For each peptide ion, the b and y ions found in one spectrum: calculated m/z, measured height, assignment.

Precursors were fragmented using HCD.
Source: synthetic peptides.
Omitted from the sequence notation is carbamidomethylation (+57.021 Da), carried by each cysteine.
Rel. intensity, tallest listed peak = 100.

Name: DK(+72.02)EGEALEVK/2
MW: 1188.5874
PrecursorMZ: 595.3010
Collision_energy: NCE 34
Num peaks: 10
147.113 55 y(1)
246.181 30 y(2)
316.150 72 b(2)
375.224 14 y(3)
445.193 20 b(3)
488.308 12 y(4)
559.345 32 y(5)
688.388 13 y(6)
745.409 100 y(7)
874.452 93 y(8)

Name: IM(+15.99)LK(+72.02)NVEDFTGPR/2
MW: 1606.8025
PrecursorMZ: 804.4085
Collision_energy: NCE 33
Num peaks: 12
175.119 100 y(1)
261.127 21 b(2)
272.172 11 y(2)
374.211 5 b(3)
577.309 9 y(5)
692.336 5 y(6)
717.353 12 b(12)^2
787.438 29 b(6)
821.379 10 y(7)
1034.490 26 y(9)
1234.606 17 y(10)
1347.690 19 y(11)

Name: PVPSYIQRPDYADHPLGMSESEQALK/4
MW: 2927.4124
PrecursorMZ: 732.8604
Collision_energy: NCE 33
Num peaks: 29
147.113 21 y(1)
197.128 53 b(2)
260.197 14 y(2)
331.234 11 y(3)
459.293 8 y(4)
588.335 2 y(5)
596.798 2 y(11)^2
636.320 3 b(17)^3
645.324 39 y(12)^2
675.367 9 y(6)
713.853 10 y(13)^2
715.341 2 y(19)^3
758.027 2 y(20)^3
771.367 9 y(14)^2
795.722 6 y(21)^3
804.410 7 y(7)
850.076 11 y(22)^3
879.087 18 y(23)^3
888.417 11 y(16)^2
891.442 19 y(8)
911.438 100 y(24)^3
944.460 4 y(25)^3
994.457 4 y(18)^2
1022.482 11 y(9)
1079.504 53 y(10)
1136.537 2 y(20)^2
1192.588 25 y(11)
1289.641 54 y(12)
1502.727 2 b(13)

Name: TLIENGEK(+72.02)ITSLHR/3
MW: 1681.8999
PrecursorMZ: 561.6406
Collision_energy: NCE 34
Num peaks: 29
175.119 32 y(1)
213.135 1 y(3)^2
215.139 71 b(2)
256.651 1 y(4)^2
307.174 3 y(5)^2
312.178 22 y(2)
328.223 4 b(3)
363.716 1 y(6)^2
425.262 13 y(3)
457.266 2 b(4)
463.775 6 y(7)^2
512.294 36 y(4)
528.296 2 y(8)^2
556.807 8 y(9)^2
571.309 1 b(5)
586.314 1 b(10)^2
613.342 100 y(5)
613.828 15 y(10)^2
628.330 1 b(6)
678.349 12 y(11)^2
726.426 59 y(6)
734.891 11 y(12)^2
757.373 3 b(7)
926.542 41 y(7)
957.489 1 b(8)
1055.584 10 y(8)
1112.606 22 y(9)
1226.649 20 y(10)
1355.691 5 y(11)

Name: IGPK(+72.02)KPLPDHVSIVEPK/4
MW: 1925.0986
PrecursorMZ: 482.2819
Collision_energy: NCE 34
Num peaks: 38
147.113 17 y(1)
171.113 11 b(2)
187.108 1 y(3)^2
244.166 100 y(2)
268.166 1 b(3)
347.218 1 b(6)^2
373.208 4 y(3)
374.205 1 y(10)^3
385.889 2 b(10)^3
403.760 1 b(7)^2
447.922 2 b(12)^3
454.764 13 y(8)^2
468.282 6 b(4)
472.277 10 y(4)
509.800 3 b(9)^2
512.277 3 y(9)^2
560.803 25 y(10)^2
578.330 7 b(10)^2
585.361 6 y(5)
586.005 7 y(15)^3
596.377 4 b(5)
605.012 7 y(16)^3
617.346 4 y(11)^2
627.864 2 b(11)^2
665.872 6 y(12)^2
671.380 9 b(12)^2
672.393 43 y(6)
693.429 6 b(6)
727.922 1 b(13)^2
729.919 7 y(13)^2
771.461 14 y(7)
806.513 2 b(7)
829.977 2 y(14)^2
908.520 6 y(8)
1018.593 2 b(9)
1023.547 3 y(9)
1120.600 14 y(10)
1330.737 2 y(12)

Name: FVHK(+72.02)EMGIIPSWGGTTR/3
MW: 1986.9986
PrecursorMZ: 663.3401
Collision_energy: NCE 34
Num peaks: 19
175.119 37 y(1)
384.203 8 b(3)
431.214 20 y(8)^2
434.236 4 y(4)
451.215 6 b(7)^2
487.756 4 y(9)^2
491.257 22 y(5)
584.319 4 b(4)
638.329 13 y(12)^2
677.337 25 y(6)
713.362 17 b(5)
749.382 13 b(12)^2
764.369 24 y(7)
844.402 11 b(6)
861.421 100 y(8)
901.424 39 b(7)
974.505 7 y(9)
1014.508 30 b(8)
1127.592 6 b(9)

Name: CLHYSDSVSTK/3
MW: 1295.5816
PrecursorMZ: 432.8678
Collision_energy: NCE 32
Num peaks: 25
147.113 100 y(1)
168.100 2 y(3)^2
206.094 2 b(3)^2
217.634 1 y(4)^2
248.160 10 y(2)
261.150 1 y(5)^2
274.122 4 b(2)
287.626 1 b(4)^2
335.193 36 y(3)
362.180 5 y(7)^2
388.655 6 b(6)^2
411.181 63 b(3)
434.261 11 y(4)
512.241 6 y(9)^2
521.293 7 y(5)
568.783 5 y(10)^2
574.244 9 b(4)
575.745 1 b(10)^2
636.320 9 y(6)
661.276 3 b(5)
723.352 2 y(7)
776.303 10 b(6)
863.335 6 b(7)
886.415 7 y(8)
962.404 1 b(8)

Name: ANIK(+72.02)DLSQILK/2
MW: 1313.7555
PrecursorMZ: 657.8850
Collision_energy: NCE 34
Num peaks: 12
147.113 47 y(1)
186.087 59 b(2)
260.197 15 y(2)
299.171 37 b(3)
499.287 6 b(4)
508.803 11 y(8)^2
565.345 9 y(9)^2
588.372 37 y(5)
727.398 12 b(6)
816.483 100 y(7)
1016.599 98 y(8)
1129.683 39 y(9)

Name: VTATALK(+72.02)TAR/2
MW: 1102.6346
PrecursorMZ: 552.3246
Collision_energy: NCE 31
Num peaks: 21
175.119 64 y(1)
201.123 100 b(2)
246.156 10 y(2)
272.160 8 b(3)
330.706 7 y(5)^2
347.204 20 y(3)
366.224 6 y(6)^2
373.208 5 b(4)
416.748 5 y(7)^2
452.267 2 y(8)^2
465.269 1 b(9)^2
502.790 2 y(9)^2
547.320 32 y(4)
557.329 1 b(6)
660.404 42 y(5)
731.441 55 y(6)
832.489 54 y(7)
858.493 1 b(8)
903.526 97 y(8)
929.530 1 b(9)
1004.573 21 y(9)

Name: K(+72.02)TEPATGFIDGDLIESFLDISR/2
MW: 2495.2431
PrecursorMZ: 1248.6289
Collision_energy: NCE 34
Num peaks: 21
175.119 37 y(1)
262.151 25 y(2)
302.171 45 b(2)
375.235 67 y(3)
431.214 57 b(3)
490.262 25 y(4)
528.266 6 b(4)
603.346 15 y(5)
750.414 11 y(6)
837.446 59 y(7)
966.489 54 y(8)
1033.526 7 y(19)^2
1079.573 35 y(9)
1192.657 54 y(10)
1307.684 13 y(11)
1364.706 100 y(12)
1479.733 82 y(13)
1592.817 41 y(14)
1739.885 14 y(15)
1796.906 46 y(16)
1897.954 18 y(17)

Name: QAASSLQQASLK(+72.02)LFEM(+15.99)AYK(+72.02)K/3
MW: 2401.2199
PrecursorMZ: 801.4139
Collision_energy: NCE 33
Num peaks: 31
136.074 16 Y immonium
147.113 42 y(1)
200.103 24 b(2)
271.140 22 b(3)
347.229 82 y(2)
358.172 6 b(4)
429.207 3 y(6)^2
445.204 9 b(5)
502.742 5 y(7)^2
510.292 40 y(3)
558.288 19 b(6)
559.284 7 y(8)^2
581.329 38 y(4)
643.341 5 b(12)^2
659.342 7 y(9)^2
686.347 31 b(7)
728.365 39 y(5)
814.405 13 b(8)
857.407 52 y(6)
885.442 16 b(9)
972.474 16 b(10)
1004.476 100 y(7)
1066.551 4 y(17)^2
1085.559 31 b(11)
1117.560 77 y(8)
1285.675 10 b(12)
1317.676 35 y(9)
1398.759 3 b(13)
1430.760 11 y(10)
1517.792 17 y(11)
1588.829 4 y(12)

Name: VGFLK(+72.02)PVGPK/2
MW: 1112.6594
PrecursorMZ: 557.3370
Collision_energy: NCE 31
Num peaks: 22
147.113 13 y(1)
157.097 22 b(2)
244.166 9 y(2)
249.158 1 y(5)^2
301.187 29 y(3)
304.166 33 b(3)
349.216 5 y(6)^2
400.255 3 y(4)
405.758 27 y(7)^2
417.250 7 b(4)
435.758 1 b(8)^2
479.292 21 y(8)^2
497.308 100 y(5)
507.803 2 y(9)^2
617.366 2 b(5)
697.424 80 y(6)
714.419 4 b(6)
810.508 62 y(7)
813.487 1 b(7)
870.508 1 b(8)
957.577 16 y(8)
1014.598 40 y(9)

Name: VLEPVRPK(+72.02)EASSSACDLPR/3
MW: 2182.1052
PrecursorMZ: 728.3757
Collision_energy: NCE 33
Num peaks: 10
175.119 16 y(1)
213.160 100 b(2)
272.172 25 y(2)
342.202 16 b(3)
385.256 56 y(3)
500.283 14 y(4)
694.425 4 b(6)
1120.636 6 b(9)
1191.673 5 b(10)
1278.705 3 b(11)

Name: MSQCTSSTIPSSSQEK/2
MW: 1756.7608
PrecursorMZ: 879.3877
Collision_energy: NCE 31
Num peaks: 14
147.113 3 y(1)
219.080 1 b(2)
276.155 3 y(2)
347.138 6 b(3)
578.278 2 y(5)
665.310 3 y(6)
695.249 1 b(6)
762.363 100 y(7)
875.447 4 y(8)
976.495 11 y(9)
1063.527 13 y(10)
1150.559 10 y(11)
1251.606 4 y(12)
1411.637 5 y(13)